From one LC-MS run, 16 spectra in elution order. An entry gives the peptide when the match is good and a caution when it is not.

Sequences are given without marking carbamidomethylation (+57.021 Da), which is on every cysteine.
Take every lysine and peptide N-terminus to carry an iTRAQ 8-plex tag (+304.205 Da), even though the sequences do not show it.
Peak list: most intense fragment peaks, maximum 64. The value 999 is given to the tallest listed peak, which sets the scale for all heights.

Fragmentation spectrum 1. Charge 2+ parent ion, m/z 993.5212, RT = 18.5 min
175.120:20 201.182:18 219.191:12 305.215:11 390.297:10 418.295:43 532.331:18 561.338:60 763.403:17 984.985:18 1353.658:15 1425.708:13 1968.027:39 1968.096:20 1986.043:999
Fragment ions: 175.120 -> y(1), 561.338 -> y(5), 763.403 -> y(7), 1353.658 -> y(13), 418.295 -> b(1), 1425.708 -> b(11), 1986.043 -> parent, 305.215 -> tag ion
Match: LNTSSSSLESDSSLVR
Confidence in the match: high
Monoisotopic mass: 1985.0220 Da
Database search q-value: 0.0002

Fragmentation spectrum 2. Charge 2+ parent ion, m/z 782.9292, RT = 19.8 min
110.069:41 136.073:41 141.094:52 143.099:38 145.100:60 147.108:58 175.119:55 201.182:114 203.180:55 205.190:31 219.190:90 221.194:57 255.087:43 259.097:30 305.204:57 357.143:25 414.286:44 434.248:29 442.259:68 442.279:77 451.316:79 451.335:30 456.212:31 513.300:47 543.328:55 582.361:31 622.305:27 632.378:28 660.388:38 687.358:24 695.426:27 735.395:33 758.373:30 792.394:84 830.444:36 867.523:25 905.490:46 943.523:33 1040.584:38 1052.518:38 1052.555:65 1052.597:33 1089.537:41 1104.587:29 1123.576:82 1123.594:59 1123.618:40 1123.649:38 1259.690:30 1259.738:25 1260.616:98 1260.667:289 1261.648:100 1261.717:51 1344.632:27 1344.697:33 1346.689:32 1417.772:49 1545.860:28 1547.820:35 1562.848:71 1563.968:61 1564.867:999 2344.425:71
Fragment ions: 175.119 -> y(1), 622.305 -> y(5), 735.395 -> y(6), 792.394 -> y(7), 905.490 -> y(8), 1052.555 -> y(9), 1123.594 -> y(10), 442.279 -> b(1), 513.300 -> b(2), 660.388 -> b(3), 1261.717 -> b(9), 687.358 -> b(10)-NH3++, 414.286 -> a(1), 632.378 -> a(3), 1564.867 -> parent, 110.069 -> imm(H)
Match: HAFIGLGFNER
Confidence in the match: very high
Monoisotopic mass: 1563.8465 Da
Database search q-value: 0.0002

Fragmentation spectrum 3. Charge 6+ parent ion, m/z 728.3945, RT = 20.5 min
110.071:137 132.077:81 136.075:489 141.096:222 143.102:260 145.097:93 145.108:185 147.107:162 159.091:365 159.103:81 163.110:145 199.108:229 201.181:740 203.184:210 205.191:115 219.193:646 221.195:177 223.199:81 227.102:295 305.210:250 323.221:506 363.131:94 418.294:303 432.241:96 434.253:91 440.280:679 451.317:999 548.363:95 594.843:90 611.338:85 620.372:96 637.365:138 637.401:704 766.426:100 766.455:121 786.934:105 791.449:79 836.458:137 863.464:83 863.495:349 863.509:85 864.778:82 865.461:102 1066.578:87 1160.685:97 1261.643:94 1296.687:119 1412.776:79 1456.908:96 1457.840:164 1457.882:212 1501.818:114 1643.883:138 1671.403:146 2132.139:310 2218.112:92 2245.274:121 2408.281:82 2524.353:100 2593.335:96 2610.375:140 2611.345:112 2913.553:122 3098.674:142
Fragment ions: nothing assigned
Match: none found

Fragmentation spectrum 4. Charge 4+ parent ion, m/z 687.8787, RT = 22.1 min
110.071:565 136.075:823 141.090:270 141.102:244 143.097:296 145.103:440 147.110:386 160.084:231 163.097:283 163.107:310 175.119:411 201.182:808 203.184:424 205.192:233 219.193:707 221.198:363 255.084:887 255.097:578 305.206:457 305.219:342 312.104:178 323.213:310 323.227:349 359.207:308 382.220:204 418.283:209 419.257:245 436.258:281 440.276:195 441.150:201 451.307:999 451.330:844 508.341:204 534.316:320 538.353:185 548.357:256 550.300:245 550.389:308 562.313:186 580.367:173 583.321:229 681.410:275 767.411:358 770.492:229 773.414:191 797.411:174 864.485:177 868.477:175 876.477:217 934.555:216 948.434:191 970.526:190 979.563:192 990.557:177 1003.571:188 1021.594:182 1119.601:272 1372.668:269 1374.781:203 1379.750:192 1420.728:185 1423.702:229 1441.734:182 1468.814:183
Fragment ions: nothing assigned
Match: unidentified

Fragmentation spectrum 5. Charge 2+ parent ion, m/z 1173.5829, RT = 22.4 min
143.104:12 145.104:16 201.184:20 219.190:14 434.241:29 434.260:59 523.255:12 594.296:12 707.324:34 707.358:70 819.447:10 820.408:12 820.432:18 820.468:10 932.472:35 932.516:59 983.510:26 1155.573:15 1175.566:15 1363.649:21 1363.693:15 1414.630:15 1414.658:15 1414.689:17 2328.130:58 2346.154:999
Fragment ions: 523.255 -> y(4), 594.296 -> y(5), 1175.566 -> y(10), 1363.649 -> y(12), 820.408 -> y(14)++, 434.260 -> b(1), 707.358 -> b(4), 820.432 -> b(5), 983.510 -> b(6), 1414.658 -> b(10), 2346.154 -> parent
Match: ETGDIYSTNEPQLAFNSR
Confidence in the match: high
Monoisotopic mass: 2345.1442 Da
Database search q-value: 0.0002

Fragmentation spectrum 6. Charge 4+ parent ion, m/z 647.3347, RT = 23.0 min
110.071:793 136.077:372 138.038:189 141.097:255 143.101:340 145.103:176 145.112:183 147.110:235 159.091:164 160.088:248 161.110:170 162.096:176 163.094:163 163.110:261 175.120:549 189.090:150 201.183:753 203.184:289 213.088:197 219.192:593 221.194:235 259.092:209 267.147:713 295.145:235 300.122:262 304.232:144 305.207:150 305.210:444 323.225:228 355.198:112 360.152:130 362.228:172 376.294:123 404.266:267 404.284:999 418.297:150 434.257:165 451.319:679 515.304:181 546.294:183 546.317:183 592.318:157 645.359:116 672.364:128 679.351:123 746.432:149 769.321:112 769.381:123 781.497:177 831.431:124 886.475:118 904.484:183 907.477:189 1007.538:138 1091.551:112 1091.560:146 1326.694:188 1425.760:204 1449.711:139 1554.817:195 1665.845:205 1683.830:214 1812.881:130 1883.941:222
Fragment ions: 175.120 -> y(1), 904.484 -> y(8), 1326.694 -> y(11), 1425.760 -> y(12), 1554.817 -> y(13), 1683.830 -> y(14), 1812.881 -> y(15), 1883.941 -> y(16), 404.284 -> b(1), 886.475 -> y(8)-H2O, 769.381 -> y(13)-NH3++, 1665.845 -> y(14)-H2O, 355.198 -> int. PSLG, 110.071 -> imm(H)
Match: VPSDAEEEVHERPSLGLFDR
Confidence in the match: high
Monoisotopic mass: 2585.3028 Da
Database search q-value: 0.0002

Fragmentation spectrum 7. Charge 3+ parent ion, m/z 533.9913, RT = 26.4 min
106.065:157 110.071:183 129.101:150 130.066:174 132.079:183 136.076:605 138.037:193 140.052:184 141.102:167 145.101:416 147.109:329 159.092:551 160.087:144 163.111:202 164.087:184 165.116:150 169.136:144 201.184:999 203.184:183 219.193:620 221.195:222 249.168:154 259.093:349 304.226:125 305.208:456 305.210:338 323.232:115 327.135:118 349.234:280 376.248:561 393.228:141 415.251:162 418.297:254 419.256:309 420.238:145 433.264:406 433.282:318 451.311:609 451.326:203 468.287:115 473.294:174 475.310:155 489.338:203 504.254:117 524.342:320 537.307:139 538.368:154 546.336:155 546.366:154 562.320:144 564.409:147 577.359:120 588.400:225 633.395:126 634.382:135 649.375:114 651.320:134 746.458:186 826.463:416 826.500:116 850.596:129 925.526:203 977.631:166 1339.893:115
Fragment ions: nothing assigned
Match: no confident match

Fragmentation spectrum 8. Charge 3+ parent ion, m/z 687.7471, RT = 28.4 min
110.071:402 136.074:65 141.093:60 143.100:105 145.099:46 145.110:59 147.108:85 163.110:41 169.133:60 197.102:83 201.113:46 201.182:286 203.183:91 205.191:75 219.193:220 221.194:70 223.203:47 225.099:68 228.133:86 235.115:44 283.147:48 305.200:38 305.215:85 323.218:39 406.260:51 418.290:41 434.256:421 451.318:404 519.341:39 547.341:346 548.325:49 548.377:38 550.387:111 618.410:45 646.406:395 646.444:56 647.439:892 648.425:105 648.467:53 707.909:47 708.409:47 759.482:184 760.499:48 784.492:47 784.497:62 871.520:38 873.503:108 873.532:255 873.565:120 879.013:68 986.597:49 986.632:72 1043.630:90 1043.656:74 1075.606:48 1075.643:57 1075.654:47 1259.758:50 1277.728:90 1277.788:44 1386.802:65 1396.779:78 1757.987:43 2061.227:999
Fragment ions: 451.318 -> y(1), 550.387 -> y(2), 647.439 -> y(3), 784.497 -> y(4), 871.520 -> y(5), 1075.606 -> y(7), 708.409 -> y(10)++, 434.256 -> b(1), 547.341 -> b(2), 646.406 -> b(3), 759.482 -> b(4), 873.532 -> b(5), 986.632 -> b(6), 1043.630 -> b(7), 1277.728 -> b(9), 707.909 -> b(10)++, 1396.779 -> b(10)-H2O, 406.260 -> a(1), 519.341 -> a(2), 618.410 -> a(3), 2061.227 -> parent, 197.102 -> int. SH-CO, 225.099 -> int. SH, 228.133 -> int. LN, 110.071 -> imm(H), 305.215 -> tag ion
Match: EIVLNLGFSHPVK
Confidence in the match: very high
Monoisotopic mass: 2060.2244 Da
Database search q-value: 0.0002

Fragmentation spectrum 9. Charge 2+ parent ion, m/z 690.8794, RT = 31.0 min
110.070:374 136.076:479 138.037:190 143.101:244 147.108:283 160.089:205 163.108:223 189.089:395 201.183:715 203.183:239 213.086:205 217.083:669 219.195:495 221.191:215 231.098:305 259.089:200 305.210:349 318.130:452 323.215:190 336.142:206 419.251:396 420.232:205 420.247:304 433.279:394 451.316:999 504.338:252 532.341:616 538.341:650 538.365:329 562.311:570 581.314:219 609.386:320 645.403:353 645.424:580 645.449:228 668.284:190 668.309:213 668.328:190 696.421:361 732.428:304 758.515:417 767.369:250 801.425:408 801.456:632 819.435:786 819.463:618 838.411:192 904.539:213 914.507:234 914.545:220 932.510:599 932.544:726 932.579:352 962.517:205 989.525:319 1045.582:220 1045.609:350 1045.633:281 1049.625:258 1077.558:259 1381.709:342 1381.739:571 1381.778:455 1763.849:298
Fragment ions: 336.142 -> y(3), 819.435 -> y(8), 433.279 -> b(1), 562.311 -> b(2), 732.428 -> b(4), 819.463 -> b(5), 932.544 -> b(6), 1045.609 -> b(7), 231.098 -> y(2)-H2O, 318.130 -> y(3)-H2O, 801.425 -> y(8)-H2O, 801.456 -> b(5)-H2O, 914.507 -> b(6)-H2O
Match: QELGSLISET
Confidence in the match: low

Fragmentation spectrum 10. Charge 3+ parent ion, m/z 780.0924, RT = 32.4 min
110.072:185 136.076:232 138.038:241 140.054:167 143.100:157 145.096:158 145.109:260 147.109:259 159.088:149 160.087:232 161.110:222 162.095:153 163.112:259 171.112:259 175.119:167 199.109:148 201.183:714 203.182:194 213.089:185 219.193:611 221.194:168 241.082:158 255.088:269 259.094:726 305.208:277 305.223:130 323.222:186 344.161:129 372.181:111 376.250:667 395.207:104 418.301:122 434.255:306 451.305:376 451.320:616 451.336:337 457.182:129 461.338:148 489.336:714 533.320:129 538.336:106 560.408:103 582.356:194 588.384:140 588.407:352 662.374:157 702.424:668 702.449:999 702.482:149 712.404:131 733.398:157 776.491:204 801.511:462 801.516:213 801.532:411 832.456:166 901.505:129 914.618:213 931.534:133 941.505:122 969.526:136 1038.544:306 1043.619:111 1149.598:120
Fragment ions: 451.320 -> y(1), 582.356 -> y(2), 941.505 -> y(5), 1038.544 -> y(6), 376.250 -> b(1), 489.336 -> b(2), 588.407 -> b(3), 702.449 -> b(4), 801.511 -> b(5), 1149.598 -> y(7)-NH3, 461.338 -> a(2), 560.408 -> a(3)
Match: ALVNVLEEQPTEEMK
Confidence in the match: high
Monoisotopic mass: 2337.2711 Da
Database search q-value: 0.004

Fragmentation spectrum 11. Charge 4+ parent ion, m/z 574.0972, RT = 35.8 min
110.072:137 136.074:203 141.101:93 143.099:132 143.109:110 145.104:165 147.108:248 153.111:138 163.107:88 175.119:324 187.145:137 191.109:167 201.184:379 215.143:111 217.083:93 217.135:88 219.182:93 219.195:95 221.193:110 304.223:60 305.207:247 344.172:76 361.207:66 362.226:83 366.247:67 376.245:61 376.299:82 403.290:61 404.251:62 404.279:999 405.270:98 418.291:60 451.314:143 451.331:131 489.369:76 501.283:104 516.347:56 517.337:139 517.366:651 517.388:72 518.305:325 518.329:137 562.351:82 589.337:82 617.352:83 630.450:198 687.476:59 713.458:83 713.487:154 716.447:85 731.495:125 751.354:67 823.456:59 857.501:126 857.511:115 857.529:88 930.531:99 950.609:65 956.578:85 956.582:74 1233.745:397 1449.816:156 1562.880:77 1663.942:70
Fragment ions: 175.119 -> y(1), 518.305 -> y(4), 950.609 -> y(5), 1233.745 -> y(8), 1449.816 -> y(10), 1562.880 -> y(11), 1663.942 -> y(12), 404.279 -> b(1), 517.366 -> b(2), 630.450 -> b(3), 731.495 -> b(4), 501.283 -> y(4)-NH3, 823.456 -> y(12)-H2O++, 713.487 -> b(4)-H2O, 489.369 -> a(2), 217.083 -> int. TD, 562.351 -> int. EK
Match: VLLTLTDGPEKPFVR
Confidence in the match: very high
Monoisotopic mass: 2292.3667 Da
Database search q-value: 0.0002

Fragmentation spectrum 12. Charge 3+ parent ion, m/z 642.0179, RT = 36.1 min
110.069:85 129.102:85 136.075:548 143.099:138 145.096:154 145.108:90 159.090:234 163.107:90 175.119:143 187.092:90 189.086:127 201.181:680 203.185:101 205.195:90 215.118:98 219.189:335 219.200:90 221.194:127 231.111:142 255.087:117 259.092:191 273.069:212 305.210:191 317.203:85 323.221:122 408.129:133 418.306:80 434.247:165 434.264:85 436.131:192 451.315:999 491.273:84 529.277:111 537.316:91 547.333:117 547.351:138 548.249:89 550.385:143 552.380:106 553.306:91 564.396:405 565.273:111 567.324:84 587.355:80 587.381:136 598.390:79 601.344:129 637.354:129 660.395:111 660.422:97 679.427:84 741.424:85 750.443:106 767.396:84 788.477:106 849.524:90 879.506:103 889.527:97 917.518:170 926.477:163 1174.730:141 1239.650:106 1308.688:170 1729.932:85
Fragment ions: nothing assigned
Match: none found

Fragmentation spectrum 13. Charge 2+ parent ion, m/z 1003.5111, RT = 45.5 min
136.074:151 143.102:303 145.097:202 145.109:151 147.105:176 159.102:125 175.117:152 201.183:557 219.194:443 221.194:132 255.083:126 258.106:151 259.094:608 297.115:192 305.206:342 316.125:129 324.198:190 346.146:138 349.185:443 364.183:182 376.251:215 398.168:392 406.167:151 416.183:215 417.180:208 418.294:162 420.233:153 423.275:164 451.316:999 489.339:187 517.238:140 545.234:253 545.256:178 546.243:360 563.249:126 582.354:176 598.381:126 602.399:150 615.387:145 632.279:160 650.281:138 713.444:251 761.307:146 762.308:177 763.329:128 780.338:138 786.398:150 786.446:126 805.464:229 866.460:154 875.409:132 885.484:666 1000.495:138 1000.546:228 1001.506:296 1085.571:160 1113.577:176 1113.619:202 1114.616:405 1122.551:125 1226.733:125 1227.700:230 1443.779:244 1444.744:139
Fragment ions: nothing assigned
Match: unassigned

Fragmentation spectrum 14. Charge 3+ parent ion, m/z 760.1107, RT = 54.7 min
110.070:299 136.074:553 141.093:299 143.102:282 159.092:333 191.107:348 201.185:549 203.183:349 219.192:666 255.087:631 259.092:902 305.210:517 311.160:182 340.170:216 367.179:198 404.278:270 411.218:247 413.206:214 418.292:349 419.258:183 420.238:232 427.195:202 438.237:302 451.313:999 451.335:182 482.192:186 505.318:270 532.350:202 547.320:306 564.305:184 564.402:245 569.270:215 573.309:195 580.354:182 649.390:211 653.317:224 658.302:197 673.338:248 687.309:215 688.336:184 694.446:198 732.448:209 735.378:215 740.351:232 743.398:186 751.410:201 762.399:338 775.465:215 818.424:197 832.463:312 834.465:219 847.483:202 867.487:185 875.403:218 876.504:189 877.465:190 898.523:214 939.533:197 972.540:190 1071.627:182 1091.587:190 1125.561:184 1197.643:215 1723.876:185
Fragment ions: 451.313 -> y(1), 580.354 -> y(2), 867.487 -> y(4), 419.258 -> b(1), 532.350 -> b(2), 732.448 -> b(4), 1071.627 -> b(7), 159.092 -> imm(W), 305.210 -> tag ion
Match: NILSPLEIVQTWEK
Confidence in the match: high
Monoisotopic mass: 2277.3194 Da
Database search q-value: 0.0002

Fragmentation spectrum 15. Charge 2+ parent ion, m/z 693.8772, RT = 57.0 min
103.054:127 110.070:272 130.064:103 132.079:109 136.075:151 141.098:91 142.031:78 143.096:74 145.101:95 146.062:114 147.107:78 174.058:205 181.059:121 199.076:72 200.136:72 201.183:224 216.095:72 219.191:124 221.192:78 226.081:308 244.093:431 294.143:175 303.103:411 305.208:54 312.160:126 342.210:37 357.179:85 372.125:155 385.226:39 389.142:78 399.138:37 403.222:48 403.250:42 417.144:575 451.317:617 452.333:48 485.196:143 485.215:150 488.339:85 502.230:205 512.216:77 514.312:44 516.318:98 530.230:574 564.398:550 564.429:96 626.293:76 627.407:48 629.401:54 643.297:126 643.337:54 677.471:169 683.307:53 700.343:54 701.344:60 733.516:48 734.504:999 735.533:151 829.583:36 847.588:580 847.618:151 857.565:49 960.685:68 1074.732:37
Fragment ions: nothing assigned
Match: unidentified

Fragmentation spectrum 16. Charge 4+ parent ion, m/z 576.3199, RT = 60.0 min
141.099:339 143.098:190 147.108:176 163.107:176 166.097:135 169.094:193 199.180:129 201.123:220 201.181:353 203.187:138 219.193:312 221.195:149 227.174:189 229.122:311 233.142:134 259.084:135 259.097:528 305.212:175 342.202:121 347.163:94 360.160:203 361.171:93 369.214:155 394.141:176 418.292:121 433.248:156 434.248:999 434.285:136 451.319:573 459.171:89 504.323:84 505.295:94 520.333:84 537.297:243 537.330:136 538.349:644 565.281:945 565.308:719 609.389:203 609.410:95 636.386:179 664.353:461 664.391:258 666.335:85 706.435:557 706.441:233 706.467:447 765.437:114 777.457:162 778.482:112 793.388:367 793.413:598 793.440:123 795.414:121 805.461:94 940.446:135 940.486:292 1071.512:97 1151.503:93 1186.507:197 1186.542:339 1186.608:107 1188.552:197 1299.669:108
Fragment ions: 451.319 -> y(1), 538.349 -> y(2), 609.389 -> y(3), 706.441 -> y(4), 434.248 -> b(1), 664.353 -> b(3), 793.413 -> b(4), 940.486 -> b(5), 1071.512 -> b(6), 1186.542 -> b(7), 434.285 -> y(1)-NH3, 520.333 -> y(2)-H2O, 537.297 -> a(2), 342.202 -> int. DLL, 360.160 -> int. MVE, 394.141 -> int. FMD, 305.212 -> tag ion
Match: EMVEFMDLLLAPASK
Confidence in the match: very high
Monoisotopic mass: 2301.2574 Da
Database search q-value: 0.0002

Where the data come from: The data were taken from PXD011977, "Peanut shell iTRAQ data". Origin (species): Arachis hypogaea. Recorded for this sample: run type: fraction series; material: shell; extract: high-pH reversed-phase peptide fraction; itraq channels: mixed treatment conditions. Digestion: trypsin. Acquisition instrument: TripleTOF 5600.